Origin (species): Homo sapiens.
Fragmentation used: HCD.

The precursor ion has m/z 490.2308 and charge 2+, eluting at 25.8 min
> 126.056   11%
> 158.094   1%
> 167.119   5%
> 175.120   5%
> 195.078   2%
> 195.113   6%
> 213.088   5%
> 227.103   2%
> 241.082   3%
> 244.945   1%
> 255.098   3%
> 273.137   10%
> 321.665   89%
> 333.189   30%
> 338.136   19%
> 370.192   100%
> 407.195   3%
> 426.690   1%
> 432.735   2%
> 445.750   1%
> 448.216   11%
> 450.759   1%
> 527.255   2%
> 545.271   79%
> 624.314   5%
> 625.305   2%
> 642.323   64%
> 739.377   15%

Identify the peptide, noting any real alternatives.
1. [Gln->pyro-Glu]-QEPPPDGTR (very high, 99%)

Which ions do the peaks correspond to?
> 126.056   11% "unknown"
> 158.094   1% "y1-17"
> 167.119   5% "internal-PP-28"
> 175.120   5% "y1"
> 195.078   2% "unknown"
> 195.113   6% "internal-PP"
> 213.088   5% "a2"
> 227.103   2% "internal-EP"
> 241.082   3% "b2"
> 244.945   1% "unknown"
> 255.098   3% "unknown"
> 273.137   10% "y5^2+"
> 321.665   89% "y6^2+"
> 333.189   30% "y3"
> 338.136   19% "b3"
> 370.192   100% "y7^2+"
> 407.195   3% "internal-PPPD"
> 426.690   1% "unknown"
> 432.735   2% "unknown"
> 445.750   1% "unknown"
> 448.216   11% "y4"
> 450.759   1% "unknown"
> 527.255   2% "y5-18"
> 545.271   79% "y5"
> 624.314   5% "y6-18"
> 625.305   2% "unknown"
> 642.323   64% "y6"
> 739.377   15% "y7"

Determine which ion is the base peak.
Ion: y7^2+. m/z: 370.192. Corresponds to the last 7 residues (PPPDGTR), charge 2+.

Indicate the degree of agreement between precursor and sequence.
+6.5 ppm, based on a calculated m/z of 490.2276.

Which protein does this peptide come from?
N-terminal kinase-like protein (SCYL1, Q96KG9), residues 712 to 720.